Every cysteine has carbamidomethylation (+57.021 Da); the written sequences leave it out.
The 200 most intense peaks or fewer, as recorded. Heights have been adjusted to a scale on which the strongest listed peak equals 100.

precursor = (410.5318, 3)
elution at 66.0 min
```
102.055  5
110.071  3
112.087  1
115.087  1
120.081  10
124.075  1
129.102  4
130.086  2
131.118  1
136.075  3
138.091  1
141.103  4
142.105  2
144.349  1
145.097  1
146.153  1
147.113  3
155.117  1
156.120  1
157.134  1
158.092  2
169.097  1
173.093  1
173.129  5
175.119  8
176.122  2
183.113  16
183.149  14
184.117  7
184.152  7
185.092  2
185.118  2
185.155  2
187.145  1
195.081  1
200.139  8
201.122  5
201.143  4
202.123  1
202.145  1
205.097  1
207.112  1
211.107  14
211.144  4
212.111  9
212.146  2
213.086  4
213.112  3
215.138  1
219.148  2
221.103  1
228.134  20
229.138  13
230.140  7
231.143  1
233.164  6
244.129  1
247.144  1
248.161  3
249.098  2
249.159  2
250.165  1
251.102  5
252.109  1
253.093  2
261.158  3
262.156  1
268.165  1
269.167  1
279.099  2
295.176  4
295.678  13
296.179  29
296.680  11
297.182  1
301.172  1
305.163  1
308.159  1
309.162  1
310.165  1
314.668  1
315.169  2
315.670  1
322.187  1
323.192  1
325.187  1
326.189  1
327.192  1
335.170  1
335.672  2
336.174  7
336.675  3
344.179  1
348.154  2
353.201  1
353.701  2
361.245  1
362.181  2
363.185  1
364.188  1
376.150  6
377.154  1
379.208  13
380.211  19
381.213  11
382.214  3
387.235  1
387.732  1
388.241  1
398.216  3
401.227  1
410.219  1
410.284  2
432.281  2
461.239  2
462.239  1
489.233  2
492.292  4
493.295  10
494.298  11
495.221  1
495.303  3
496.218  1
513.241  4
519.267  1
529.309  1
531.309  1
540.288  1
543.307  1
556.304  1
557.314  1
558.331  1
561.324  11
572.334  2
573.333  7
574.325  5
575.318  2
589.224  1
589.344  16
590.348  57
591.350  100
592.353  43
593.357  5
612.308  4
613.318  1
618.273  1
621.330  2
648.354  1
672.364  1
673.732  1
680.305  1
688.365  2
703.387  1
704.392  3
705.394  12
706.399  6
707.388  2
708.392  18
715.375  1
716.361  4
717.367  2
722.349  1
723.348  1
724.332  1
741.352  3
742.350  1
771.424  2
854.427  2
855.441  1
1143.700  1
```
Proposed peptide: PDYIEVDHNK (fairly high)
Modifications: none
Elemental formula: C54H80N14O19
Error: +0.9 ppm
Share of listed intensity explained: 8%
Measured neutral mass: 1228.574 Da
Matched peaks:
- E immonium, 102.055
- H immonium, 110.071
- y(1)-H2O, 129.102
- y(1)-NH3, 130.086
- Y immonium, 136.075
- y(1), 147.113
- a(2), 185.092
- b(2), 213.086
- y(2)-NH3, 244.129
- y(2), 261.158
- a(3), 348.154
- b(3), 376.150
- b(3) isotope, 377.154
- y(3), 398.216
- a(4), 461.239
- a(4) isotope, 462.239
- b(4), 489.233
- y(4)-NH3, 496.218
- y(4), 513.241
- y(5), 612.308
- b(5), 618.273
- y(6)-H2O, 723.348
- y(6)-NH3, 724.332
- y(6), 741.352
- y(6) isotope, 742.350
- y(7), 854.427

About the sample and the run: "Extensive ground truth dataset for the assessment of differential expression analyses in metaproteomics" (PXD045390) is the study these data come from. A ground-truth metaproteomics dataset built to benchmark statistical methods for differential protein abundance. Six microbes were grown in biological quadruplicate under one or two conditions (temperature, light, medium, or closely related strains) and their peptides were mixed at defined ratios into three background matrices (mouse feces, sterile corn root, gnotobiotic mouse feces), giving 13 mixes of different complexity in quadruplicate; pure cultures were also measured. Proteolysis was carried out with trypsin. Instrument: Orbitrap Exploris 480, HCD.